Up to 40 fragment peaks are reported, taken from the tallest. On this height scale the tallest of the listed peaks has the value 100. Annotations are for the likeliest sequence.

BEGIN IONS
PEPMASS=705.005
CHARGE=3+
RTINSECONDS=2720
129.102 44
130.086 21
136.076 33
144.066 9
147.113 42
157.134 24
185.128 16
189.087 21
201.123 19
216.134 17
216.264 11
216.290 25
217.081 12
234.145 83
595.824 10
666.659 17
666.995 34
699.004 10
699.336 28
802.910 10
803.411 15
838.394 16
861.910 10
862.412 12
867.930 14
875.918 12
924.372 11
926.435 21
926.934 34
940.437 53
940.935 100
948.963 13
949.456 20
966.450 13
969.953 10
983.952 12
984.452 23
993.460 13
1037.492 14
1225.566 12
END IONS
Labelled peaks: 147.113 is y1, 234.145 is y2, 802.910 is y15++, 948.963 is y17++, 666.659 is y18+++, 217.081 is b2, 924.372 is b8, 875.918 is b16++, 940.437 is b17++, 983.952 is b18++, 129.102 is y1-H2O, 130.086 is y1-NH3, 216.134 is y2-H2O, 189.087 is a2, 699.004 is p-H2O+++, 699.336 is p-NH3+++, 157.134 is internal-LA-CO, 185.128 is internal-LA, 136.076 is imm. Y, 666.995 is y18+++ M+1, 803.411 is y15++ M+1, 940.935 is b17++ M+1, 984.452 is b18++ M+1
Match: DTYEGSRDVLAARANMESK - strong, 90%
PTMs: none | Molecular formula: C86H141N27O33S | Calculated monoisotopic mass: 2111.9906 Da | Share of listed intensity explained: 71% | Bond coverage: 7 of 18 | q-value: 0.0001 | Protein: Reticulon-4 (Rtn4, Q99P72) | Protein's organism: Mus musculus | Observed mass: 2111.993 Da

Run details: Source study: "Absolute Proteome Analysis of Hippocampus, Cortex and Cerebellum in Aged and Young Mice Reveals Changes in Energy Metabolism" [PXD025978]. Species: Mus musculus. Digestion enzyme: trypsin. These are HCD spectra acquired on Q Exactive HF.